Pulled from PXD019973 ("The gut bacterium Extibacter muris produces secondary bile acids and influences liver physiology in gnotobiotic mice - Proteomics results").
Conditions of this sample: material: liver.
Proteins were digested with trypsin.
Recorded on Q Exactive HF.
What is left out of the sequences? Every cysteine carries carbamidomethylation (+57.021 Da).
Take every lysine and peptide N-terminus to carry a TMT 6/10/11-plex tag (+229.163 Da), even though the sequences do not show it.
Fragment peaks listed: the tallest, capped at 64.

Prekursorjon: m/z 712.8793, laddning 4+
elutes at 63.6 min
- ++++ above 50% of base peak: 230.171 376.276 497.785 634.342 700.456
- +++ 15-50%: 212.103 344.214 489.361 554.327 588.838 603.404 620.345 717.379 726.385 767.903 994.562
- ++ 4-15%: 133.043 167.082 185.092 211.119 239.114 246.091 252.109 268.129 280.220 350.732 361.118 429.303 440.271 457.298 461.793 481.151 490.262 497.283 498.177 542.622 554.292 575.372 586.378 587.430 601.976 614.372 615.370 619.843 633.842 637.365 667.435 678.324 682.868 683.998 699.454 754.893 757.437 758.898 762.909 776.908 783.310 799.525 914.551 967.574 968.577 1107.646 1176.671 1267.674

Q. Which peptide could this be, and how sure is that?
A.
- KYEDICPSTHNMDVPNIK [high]

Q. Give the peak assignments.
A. 497.785 [b4++], 700.456 [y4+], 634.342 [b6++], 230.171 [tag ion], 376.276 [y1+], 554.327 [b5++], 717.379 [b8-H2O++], 726.385 [b8++], 603.404 [y3+], 767.903 [b9-H2O++], 489.361 [y2+], 994.562 [b4+], 212.103 [PN internal], 601.976 [b11+++], 252.109 [HN internal], 167.082 [PS-H2O internal], 776.908 [b9++], 799.525 [y5+], 498.177 [HNMD internal], 683.998 [b13+++], 1107.646 [b5+], 133.043 [imm(C(cam))], 440.271 [b3++], 1267.674 [b6+], 246.091 [NM internal], 586.378 [y3-NH3+], 361.118 [NMD internal], 350.732 [y4++], 211.119 [TH-CO internal], 682.868 [b7++], 914.551 [y6+], 587.430 [b1+], 239.114 [TH internal], 185.092 [PS internal]

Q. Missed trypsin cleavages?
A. 1, on the C-terminal side of K1.